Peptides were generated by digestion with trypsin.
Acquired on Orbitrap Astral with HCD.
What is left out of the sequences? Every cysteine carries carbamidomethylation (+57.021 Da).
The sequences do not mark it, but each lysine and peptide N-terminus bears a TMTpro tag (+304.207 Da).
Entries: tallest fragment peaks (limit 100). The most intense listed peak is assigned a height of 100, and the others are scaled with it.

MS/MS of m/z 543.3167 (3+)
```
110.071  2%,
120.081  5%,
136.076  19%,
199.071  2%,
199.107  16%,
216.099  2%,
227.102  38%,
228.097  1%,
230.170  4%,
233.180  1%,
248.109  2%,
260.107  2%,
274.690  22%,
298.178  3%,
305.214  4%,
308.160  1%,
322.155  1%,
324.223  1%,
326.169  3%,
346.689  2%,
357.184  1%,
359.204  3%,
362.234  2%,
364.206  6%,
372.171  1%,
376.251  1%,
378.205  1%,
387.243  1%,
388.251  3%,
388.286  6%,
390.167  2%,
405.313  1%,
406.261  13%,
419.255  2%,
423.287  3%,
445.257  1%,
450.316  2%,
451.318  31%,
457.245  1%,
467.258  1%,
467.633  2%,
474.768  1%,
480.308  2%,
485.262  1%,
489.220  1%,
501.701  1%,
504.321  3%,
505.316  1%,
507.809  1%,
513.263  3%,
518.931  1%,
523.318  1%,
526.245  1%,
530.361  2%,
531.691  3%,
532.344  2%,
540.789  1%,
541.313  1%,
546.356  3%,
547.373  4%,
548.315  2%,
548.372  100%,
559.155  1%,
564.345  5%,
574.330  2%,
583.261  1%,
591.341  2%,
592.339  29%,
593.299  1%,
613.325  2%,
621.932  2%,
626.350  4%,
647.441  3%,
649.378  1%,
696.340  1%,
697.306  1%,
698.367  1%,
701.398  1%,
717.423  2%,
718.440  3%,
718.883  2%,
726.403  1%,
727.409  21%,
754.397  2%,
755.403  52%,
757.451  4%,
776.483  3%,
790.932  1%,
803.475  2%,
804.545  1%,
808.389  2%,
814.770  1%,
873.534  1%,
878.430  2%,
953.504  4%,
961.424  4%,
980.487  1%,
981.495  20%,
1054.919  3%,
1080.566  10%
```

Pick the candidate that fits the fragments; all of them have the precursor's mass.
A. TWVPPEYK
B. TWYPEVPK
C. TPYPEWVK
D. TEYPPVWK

Answer: B, TWYPEVPK.

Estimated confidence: very high, 99%
Peak identities: 451.32 (y1+), 548.37 (y2+), 274.69 (y2++), 647.44 (y3+), 324.22 (y3++), 776.48 (y4+), 873.53 (y5+), 406.26 (b1+), 592.34 (b2+), 755.40 (b3+), 981.50 (b5+), 1080.57 (b6+), 530.36 (y2-H2O+), 574.33 (b2-H2O+), 564.35 (a2+), 727.41 (a3+), 953.50 (a5+), 199.11 (int. PE-CO), 227.10 (int. PE), 308.16 (int. PEV-H2O), 326.17 (int. PEV), 390.17 (int. YPE), 136.08 (Y immonium), 305.21 (tag ion)